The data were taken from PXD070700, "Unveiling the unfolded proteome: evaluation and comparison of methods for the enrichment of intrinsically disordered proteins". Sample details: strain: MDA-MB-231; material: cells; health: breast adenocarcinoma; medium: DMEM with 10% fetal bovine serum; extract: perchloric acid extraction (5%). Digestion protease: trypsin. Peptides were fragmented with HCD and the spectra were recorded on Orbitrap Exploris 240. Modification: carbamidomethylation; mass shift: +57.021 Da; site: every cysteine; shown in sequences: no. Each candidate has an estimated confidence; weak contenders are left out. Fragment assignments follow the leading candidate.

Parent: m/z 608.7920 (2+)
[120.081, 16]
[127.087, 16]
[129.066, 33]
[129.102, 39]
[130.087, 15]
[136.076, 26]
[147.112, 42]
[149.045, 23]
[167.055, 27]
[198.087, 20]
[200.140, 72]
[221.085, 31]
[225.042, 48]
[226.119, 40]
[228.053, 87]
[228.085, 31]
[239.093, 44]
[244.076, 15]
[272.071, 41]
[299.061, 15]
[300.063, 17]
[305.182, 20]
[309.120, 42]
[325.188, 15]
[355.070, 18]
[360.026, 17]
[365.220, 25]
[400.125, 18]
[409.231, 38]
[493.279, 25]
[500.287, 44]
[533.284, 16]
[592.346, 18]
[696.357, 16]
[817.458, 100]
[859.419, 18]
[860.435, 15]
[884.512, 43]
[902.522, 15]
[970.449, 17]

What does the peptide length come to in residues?
It has 10 residues.

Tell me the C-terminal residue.
Lysine (K)

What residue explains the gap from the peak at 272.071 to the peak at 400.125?
A gap of 128.054 fits glutamine (Q), residue mass 128.059.

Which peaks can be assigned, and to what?
  817.458 y7
  147.112 y1
  272.071 b2
  129.102 y1-H2O
  409.231 y7²⁺
  493.279 y4
  365.220 y3
  592.346 y5
  400.125 b3
  120.081 imm(F)
  130.087 y1-NH3
  325.188 int(PQV)
  244.076 a2

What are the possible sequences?
#1 [-17.0265]-QCQPQVQAFK (near certain, 99%)